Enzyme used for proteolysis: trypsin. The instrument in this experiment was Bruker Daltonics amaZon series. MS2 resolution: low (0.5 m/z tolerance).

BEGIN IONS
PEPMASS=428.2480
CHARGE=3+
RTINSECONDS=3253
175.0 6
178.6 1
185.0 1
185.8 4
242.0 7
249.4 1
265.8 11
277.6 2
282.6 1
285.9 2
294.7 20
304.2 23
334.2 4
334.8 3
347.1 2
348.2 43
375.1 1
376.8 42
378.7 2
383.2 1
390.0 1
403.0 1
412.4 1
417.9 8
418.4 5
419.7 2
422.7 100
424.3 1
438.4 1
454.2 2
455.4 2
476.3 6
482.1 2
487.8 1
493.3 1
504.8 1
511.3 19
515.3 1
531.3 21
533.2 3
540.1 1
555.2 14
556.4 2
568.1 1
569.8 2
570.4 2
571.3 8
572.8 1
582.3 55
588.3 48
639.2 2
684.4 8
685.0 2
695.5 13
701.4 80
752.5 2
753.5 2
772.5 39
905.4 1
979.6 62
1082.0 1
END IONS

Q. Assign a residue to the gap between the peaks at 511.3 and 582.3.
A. Gap: 71.0 | Match: alanine (A) | Residue mass: 71.0

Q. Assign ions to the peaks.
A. y1 +R = 175.0, y2 +E = 304.2, y4 +NL = 531.3, y5 +G = 588.3, y5²⁺ = 294.7, y6 +I = 701.4, y7 +A = 772.5, b5 = 511.3, b6 +A = 582.3, b7 +I = 695.5, b7²⁺ = 348.2, b8 +G = 752.5, b8²⁺ = 376.8, b10 +NL = 979.6, b11²⁺ +E = 555.2, y5-NH3 = 571.3, y6-NH3 = 684.4

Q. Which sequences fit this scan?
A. KGEPVAIGNLER (prob. 0.99)

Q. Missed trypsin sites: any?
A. 1, after K1.

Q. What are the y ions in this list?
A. y1, y2, y4, y5, y6 and y7.

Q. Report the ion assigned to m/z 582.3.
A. The ion b6 accounts for m/z 582.3: the first 6 residues (KGEPVA), charge 1+.